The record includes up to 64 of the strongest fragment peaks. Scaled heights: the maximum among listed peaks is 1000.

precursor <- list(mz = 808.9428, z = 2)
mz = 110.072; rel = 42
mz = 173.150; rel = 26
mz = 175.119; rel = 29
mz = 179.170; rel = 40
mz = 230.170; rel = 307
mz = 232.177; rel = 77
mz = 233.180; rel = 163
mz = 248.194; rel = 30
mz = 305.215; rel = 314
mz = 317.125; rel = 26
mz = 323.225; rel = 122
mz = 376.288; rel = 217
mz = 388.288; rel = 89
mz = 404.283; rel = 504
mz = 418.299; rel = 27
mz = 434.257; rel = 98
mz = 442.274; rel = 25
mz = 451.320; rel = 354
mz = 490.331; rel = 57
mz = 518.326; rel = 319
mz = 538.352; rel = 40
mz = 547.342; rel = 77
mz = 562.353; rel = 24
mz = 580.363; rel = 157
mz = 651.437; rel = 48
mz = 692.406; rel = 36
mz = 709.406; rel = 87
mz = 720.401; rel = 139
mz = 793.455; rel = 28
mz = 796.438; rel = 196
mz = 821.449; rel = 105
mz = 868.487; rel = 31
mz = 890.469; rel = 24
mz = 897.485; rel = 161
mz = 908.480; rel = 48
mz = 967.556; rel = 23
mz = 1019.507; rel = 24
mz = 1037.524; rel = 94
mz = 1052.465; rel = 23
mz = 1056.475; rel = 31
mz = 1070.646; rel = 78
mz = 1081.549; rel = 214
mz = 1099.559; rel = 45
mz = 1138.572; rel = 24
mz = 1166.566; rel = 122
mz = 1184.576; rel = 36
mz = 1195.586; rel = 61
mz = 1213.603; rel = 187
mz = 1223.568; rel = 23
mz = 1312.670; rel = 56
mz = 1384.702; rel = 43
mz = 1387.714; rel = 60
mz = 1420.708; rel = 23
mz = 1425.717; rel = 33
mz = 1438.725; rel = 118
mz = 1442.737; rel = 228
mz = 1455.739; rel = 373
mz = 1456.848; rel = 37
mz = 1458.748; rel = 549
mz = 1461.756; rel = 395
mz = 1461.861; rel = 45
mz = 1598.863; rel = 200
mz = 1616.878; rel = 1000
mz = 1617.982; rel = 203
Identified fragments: tag ion 305.215; a1 376.288; b1 404.283; y1 451.320; a2 490.331; b2 518.326; y2-H2O 562.353; y2 580.363; a3 692.406; y3 709.406; b3 720.401; a4 793.455; y4 796.438; b4 821.449; b5-H2O 890.469; y5 897.485; b5 908.480; b6-H2O 1019.507; b6 1037.524; y6-H2O 1081.549; y6 1099.559; a7 1138.572; b7 1166.566; y7-H2O 1195.586; y7 1213.603; parent 1616.878
Proposed peptides:
* [+304.2071]-VNW[+15.9949]TSEEK[+304.2071], probability 0.90
Elemental formula: C59[13C]14H115N13[15N]4O23
Monoisotopic mass: 1615.8703 Da
Precursor mass error: +0.5 ppm
Backbone bonds with an ion: 7 of 7
Source protein: Hemoglobin subunit beta-like (LOC103062685, A0A9F2RFP6)
Protein's organism: Python bivittatus
Measured neutral mass: 1615.871 Da

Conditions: Material from Python bivittatus was analysed. Conditions of this sample: material: heart ventricle tissue; mixed: pooled feeding timepoints (TMT multiplex). Digest: trypsin. What were the spectra measured on? Q Exactive HF-X. Fragment m/z values are singly charged equivalents where a charge could be assigned, and as recorded otherwise.